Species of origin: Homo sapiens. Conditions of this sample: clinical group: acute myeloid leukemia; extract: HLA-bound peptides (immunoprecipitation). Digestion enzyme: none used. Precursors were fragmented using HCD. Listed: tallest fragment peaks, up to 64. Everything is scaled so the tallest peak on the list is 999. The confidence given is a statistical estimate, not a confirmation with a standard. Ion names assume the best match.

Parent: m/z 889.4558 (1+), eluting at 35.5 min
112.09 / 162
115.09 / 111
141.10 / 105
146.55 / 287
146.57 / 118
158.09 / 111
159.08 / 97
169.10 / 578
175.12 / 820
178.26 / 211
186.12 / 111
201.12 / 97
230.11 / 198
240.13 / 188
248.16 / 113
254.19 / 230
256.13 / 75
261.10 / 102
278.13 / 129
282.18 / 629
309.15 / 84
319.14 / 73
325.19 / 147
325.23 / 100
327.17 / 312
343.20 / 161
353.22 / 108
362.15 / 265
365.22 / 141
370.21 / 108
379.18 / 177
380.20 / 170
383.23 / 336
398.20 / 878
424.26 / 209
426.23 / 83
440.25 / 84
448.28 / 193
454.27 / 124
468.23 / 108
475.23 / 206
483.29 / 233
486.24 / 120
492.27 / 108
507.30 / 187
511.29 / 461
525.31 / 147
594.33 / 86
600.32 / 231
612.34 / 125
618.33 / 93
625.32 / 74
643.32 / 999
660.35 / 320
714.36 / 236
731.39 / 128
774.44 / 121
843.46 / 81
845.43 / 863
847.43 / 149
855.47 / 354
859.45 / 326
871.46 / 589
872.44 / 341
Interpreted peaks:
112.09: imm(R-NH3)
141.10: AP-CO internal
159.08: b2
169.10: AP internal
175.12: y1
230.11: b3
240.13: AAP internal
278.13: y2
282.18: PAI internal
309.15: b4-H2O
327.17: b4
353.22: APAI internal
370.21: a5
379.18: y3
380.20: b5-H2O
383.23: PAIT internal
398.20: b5
475.23: y4-NH3
483.29: a6
486.24: PAITC internal
492.27: y4
511.29: b6
594.33: b7-H2O
612.34: b7
643.32: y6-NH3
660.35: y6
714.36: y7-NH3
731.39: y7
872.44: precursor-NH3
Possible peptides:
1. SAAPAITCR, probability 0.99
Precursor error: -0.2 ppm
Bonds covered: 7 of 8
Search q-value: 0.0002
Protein match: Proteasome inhibitor PI31 subunit (PSMF1, Q92530)
Protein's organism: Homo sapiens